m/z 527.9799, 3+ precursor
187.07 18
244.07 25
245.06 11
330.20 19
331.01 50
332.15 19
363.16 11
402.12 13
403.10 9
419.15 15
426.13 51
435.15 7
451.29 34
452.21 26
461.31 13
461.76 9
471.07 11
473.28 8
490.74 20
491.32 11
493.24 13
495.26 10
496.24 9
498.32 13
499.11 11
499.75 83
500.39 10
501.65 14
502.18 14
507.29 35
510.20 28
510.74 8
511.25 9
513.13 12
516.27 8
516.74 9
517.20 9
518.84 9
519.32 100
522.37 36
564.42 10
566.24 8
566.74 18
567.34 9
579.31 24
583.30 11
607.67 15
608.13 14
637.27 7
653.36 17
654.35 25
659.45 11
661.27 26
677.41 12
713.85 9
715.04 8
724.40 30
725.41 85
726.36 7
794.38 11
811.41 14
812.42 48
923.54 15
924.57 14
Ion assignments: {"b4++": 331.01, "y1": 451.29, "y5++": 461.31, "y6++": 518.84, "y2": 522.37, "b8++": 566.24, "y3": 659.45, "b4": 661.27, "b6": 923.54}
Candidate peptides:
- [TMTpro]-AVADYVHAK[TMTpro] [good]
Modifications: a TMTpro tag on the N-terminus and a TMTpro tag on K9 | Calculated mass: 1580.9172 Da | Intensity explained: 16% | Backbone bonds with an ion: 5 of 8 | Species: Streptomyces formicae | Order taken from the database: A1-A3, Y5-V6

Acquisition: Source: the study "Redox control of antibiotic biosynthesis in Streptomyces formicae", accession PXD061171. In terms of species, the sample is from Streptomyces formicae. Experimental condition: material: whole-cell biomass; medium: SFM agar; time: 5 days growth. Proteins were subjected to digestion with trypsin. Spectra from Orbitrap Eclipse, fragmentation method CID. Fragments were measured at unit resolution, so match them within 0.5 m/z.